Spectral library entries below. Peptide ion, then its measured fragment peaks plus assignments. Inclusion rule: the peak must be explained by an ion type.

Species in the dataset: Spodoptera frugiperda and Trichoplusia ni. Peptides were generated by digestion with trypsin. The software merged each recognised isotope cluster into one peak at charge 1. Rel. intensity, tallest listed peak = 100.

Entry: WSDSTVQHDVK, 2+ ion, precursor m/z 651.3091
- MZ 110.071 INT 19 (H immonium)
- MZ 129.102 INT 54 (y1-18)
- MZ 130.086 INT 26 (y1-17)
- MZ 147.113 INT 42 (y1)
- MZ 159.091 INT 100 (W immonium)
- MZ 173.128 INT 5 (internal-TV-28)
- MZ 201.123 INT 6 (internal-TV)
- MZ 246.124 INT 8 (a2)
- MZ 246.181 INT 37 (y2)
- MZ 253.093 INT 12 (internal-HD)
- MZ 274.120 INT 9 (b2)
- MZ 352.161 INT 6 (internal-HDV)
- MZ 361.208 INT 10 (y3)
- MZ 381.150 INT 6 (internal-QHD)
- MZ 498.267 INT 19 (y4)
- MZ 506.239 INT 7 (y9-17^2)
- MZ 608.312 INT 6 (y5-18)
- MZ 609.303 INT 7 (y5-17)
- MZ 626.325 INT 10 (y5)
- MZ 725.395 INT 9 (y6)
- MZ 826.444 INT 7 (y7)
- MZ 913.481 INT 13 (y8)
- MZ 1028.499 INT 16 (y9)
- MZ 1039.405 INT 12 (b9-17)
- MZ 1115.530 INT 21 (y10)
P(correct): 0.99

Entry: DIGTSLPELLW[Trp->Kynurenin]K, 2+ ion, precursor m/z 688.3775
- MZ 129.102 INT 7 (y1-18)
- MZ 130.086 INT 4 (y1-17)
- MZ 147.113 INT 8 (y1)
- MZ 159.076 INT 6 (internal-GT)
- MZ 183.149 INT 4 (internal-LP-28)
- MZ 199.180 INT 3 (internal-LL-28)
- MZ 201.123 INT 100 (a2)
- MZ 211.144 INT 3 (internal-LP)
- MZ 215.139 INT 7 (internal-EL-28)
- MZ 227.101 INT 12 (internal-PE)
- MZ 227.175 INT 4 (internal-LL)
- MZ 229.118 INT 20 (b2)
- MZ 243.133 INT 5 (internal-EL)
- MZ 286.139 INT 8 (b3)
- MZ 304.164 INT 5 (internal-LW[Trp->Kynurenin])
- MZ 319.176 INT 5 (y2-18)
- MZ 337.186 INT 14 (y2)
- MZ 340.185 INT 26 (internal-LPE)
- MZ 450.271 INT 10 (y3)
- MZ 456.207 INT 4 (b5-18)
- MZ 563.354 INT 10 (y4)
- MZ 643.344 INT 8 (internal-PELLW[Trp->Kynurenin])
- MZ 692.397 INT 3 (y5)
- MZ 789.449 INT 54 (y6)
- MZ 902.533 INT 6 (y7)
- MZ 989.566 INT 7 (y8)
- MZ 1129.625 INT 3 (y10-18)
- MZ 1147.635 INT 12 (y10)
P(correct): 0.90